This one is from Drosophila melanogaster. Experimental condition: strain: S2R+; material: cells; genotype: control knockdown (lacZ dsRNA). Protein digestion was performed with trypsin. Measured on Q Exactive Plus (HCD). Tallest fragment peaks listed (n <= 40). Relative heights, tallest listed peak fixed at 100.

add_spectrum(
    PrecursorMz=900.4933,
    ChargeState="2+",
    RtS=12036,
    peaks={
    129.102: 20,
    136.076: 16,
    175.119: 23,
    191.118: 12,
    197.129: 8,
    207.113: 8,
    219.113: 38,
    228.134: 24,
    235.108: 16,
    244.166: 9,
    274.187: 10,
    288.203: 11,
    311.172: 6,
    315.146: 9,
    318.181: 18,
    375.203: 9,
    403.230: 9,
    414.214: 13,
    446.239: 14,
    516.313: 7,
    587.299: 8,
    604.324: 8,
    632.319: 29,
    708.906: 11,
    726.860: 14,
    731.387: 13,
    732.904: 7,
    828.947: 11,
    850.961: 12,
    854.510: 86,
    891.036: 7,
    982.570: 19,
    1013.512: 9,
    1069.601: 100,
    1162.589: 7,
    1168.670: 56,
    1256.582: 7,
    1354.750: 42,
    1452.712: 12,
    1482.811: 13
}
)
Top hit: AFVQWVSQPIQLEVR
Assignment confidence: firm
Modified residues: none
Precursor mass error: -0.5 ppm
Share of listed intensity explained: 74%
Bonds covered: 11 of 14
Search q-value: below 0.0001
Protein: Probable glutamine--tRNA ligase (GlnRS, Q9Y105)
Residues: 680-694
Precursor neutral mass: 1798.972 Da
Stretches of unproven order: A1-F2, P9-Q11
Labelled peaks: 175.119 -> y1; 191.118 -> a2; 219.113 -> b2; 228.134 -> internal VQ; 274.187 -> y2; 315.146 -> internal QW; 318.181 -> b3; 375.203 -> internal FVQ; 403.230 -> y3; 414.214 -> internal VQW; 446.239 -> b4; 516.313 -> y4; 604.324 -> a5; 632.319 -> b5; 731.387 -> b6; 732.904 -> y12-H2O^2+; 854.510 -> y7; 982.570 -> y8; 1069.601 -> y9; 1168.670 -> y10; 1354.750 -> y11; 1482.811 -> y12